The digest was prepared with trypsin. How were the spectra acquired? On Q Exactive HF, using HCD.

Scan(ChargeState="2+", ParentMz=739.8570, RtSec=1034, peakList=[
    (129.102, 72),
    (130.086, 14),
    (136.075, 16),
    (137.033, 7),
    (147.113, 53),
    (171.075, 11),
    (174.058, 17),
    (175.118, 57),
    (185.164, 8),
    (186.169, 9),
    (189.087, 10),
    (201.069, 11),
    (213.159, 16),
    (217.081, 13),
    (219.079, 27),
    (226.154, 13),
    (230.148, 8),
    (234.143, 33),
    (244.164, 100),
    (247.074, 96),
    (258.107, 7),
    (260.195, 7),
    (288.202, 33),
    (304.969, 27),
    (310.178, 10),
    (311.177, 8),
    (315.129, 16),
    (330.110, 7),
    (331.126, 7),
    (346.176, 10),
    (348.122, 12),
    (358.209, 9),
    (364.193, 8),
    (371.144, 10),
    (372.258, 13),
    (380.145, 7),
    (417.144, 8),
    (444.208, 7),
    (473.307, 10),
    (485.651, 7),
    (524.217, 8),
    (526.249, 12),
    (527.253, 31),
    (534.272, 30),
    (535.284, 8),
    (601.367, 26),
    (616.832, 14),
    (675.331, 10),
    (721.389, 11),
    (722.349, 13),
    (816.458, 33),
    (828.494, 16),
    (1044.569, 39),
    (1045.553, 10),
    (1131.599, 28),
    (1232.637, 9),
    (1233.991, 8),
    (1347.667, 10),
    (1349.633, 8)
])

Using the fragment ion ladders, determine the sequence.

The precursor is at m/z 739.8570, its charge is 2+, and its neutral mass is 1477.699 Da.

y series, C-terminal end first, starting from the mass of water plus a proton (19.018):
y1 147.113: +128.095 = K
y2 244.164: +97.051 = P
y3 372.258: +128.094 = K
y4 473.307: +101.049 = T
y5 601.367: +128.060 = Q
y7 828.494: +227.127 = a gap that fits A + R, or L/I + N, or Q + V (order open)
y9 1044.569: +216.075 = a gap that fits D + T, or E + S (order open)
y10 1131.599: +87.030 = S
y11 1232.637: +101.038 = T
y12 1347.667: +115.030 = D
Final y -> MH+: 131.04 = M

b ladder, starting at 1.007 for a proton, read from the N-terminus:
b2 247.074: +246.067 = a gap that fits D + M (order open)
b3 348.122: +101.048 = T

What the steps support is MDTS<gap 216.075><gap 227.127>QTKPK; they leave the rest open.

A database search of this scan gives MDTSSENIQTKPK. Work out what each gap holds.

216.075 Da is SE, whose residues add up to 216.075.
227.127 Da is NI, whose residues add up to 227.127.
Whole peptide: calculated 1477.708 Da, measured 1477.699.

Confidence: 99%
Annotated peaks: {"147.113": "y1 +K", "244.164": "y2 +P", "372.258": "y3 +K", "473.307": "y4 +T", "601.367": "y5 +Q", "828.494": "y7 +NI", "1044.569": "y9 +SE", "1131.599": "y10 +S", "1232.637": "y11 +T", "616.832": "y11++", "1347.667": "y12 +D", "247.074": "b2 +MD", "348.122": "b3 +T", "129.102": "y1-H2O", "130.086": "y1-NH3", "226.154": "y2-H2O", "330.110": "b3-H2O", "417.144": "b4-H2O", "219.079": "a2", "171.075": "int TS-H2O", "189.087": "int TS", "217.081": "int DT", "230.148": "int TK", "331.126": "int SEN", "358.209": "int QTK", "444.208": "int SENI"}